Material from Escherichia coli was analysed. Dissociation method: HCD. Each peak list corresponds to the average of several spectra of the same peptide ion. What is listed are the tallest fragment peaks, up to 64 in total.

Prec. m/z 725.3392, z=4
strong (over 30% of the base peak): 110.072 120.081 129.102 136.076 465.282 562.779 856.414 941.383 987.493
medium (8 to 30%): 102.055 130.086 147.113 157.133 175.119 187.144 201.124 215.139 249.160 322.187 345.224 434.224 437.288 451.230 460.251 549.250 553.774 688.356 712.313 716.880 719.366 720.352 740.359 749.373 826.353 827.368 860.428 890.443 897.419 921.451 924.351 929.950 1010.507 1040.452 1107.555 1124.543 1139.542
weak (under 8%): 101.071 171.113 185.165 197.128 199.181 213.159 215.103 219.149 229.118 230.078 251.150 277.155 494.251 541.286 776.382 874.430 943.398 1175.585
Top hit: IAHELM[Oxidation]ADLEKETVDFVDNYDGTEK - 99%
PTMs: oxidation on M6
Intensity explained: 55%
Organism: Escherichia coli
Order not shown by the fragments: I1-H3, L5-D8, K11-T13, V14-D15, G22-E24
Annotation: Imm-E (102.055), Imm-H (110.072), Imm-F (120.081), y1-H2O (129.102), y1-NH3 (130.086), Imm-Y (136.076), y1 (147.113), a2 (157.133), TV internal (201.124), VD internal (215.103), DL internal (229.118), DN internal (230.078), b3 (322.187), y4 (434.224), b4 (451.230), y5 (549.250), y6 (712.313), b13-H2O^2 (740.359), b13^2 (749.373), y7 (826.353), y7 13C (827.368), b15^2 (856.414), b8 (897.419), y8-NH3 (924.351), b16^2 (929.950), y8 (941.383), b9 (1010.507), y9 (1040.452), b10 (1139.542)